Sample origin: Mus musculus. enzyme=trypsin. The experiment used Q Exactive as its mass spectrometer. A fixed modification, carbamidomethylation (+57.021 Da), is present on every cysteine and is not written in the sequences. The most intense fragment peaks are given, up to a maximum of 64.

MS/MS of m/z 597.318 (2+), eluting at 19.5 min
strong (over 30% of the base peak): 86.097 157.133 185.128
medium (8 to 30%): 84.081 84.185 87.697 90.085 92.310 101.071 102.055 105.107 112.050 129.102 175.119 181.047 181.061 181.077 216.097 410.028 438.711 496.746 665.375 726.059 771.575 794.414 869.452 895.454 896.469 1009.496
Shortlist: {"AINTEFKNTR": "99%"}
Modified residues: none
Molecular formula: C51H84N16O17
Explained intensity: 59%
Bond coverage: 5 of 9
Protein's organism: Mus musculus
Residues whose order the peaks leave open: A1-I2, F6-T9
Peak annotations:
y1 175.119
y5 665.375
y6 794.414
y7 895.454
y8 1009.496
b2 185.128
y8-17^2 496.746
a2 157.133
internal-NT 216.097
K-17 immonium 84.081
L/I immonium 86.097
E immonium 102.055